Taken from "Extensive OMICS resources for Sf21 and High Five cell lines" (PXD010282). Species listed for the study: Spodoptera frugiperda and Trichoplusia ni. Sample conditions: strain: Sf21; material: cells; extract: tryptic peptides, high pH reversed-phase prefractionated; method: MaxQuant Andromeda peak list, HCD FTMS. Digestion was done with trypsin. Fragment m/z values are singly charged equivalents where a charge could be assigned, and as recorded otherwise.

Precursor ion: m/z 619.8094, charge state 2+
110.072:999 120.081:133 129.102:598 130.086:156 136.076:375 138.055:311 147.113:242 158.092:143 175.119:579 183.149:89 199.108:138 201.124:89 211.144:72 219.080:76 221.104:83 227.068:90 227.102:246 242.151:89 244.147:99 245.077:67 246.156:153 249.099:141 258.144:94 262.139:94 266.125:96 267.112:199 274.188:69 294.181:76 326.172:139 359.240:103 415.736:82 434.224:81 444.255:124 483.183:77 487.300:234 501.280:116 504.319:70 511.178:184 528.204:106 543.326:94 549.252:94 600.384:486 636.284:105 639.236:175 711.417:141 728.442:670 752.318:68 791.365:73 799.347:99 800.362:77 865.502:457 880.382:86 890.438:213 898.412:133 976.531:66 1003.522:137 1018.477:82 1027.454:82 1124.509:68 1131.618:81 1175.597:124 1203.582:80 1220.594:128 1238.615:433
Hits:
#1 [+27.9949]-TDEHQLQLAR | probable, 90%
Molecular formula: C51H83N17O19
Mass error: -0.7 ppm
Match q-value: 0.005
Order taken from the database: T1-D2
Annotation: y1 175.119, y2 246.156, y3 359.240, y4 487.300, y5 600.384, y6 728.442, y7 865.502, b2 245.077, b4 511.178, b5 639.236, b6 752.318, b7 880.382, y1-NH3 158.092, y6-NH3 711.417, y8-H2O 976.531, b2-H2O 227.068, a4 483.183, precursor 1238.615, internal-QL 242.151, internal-HQ 266.125, immonium H 110.072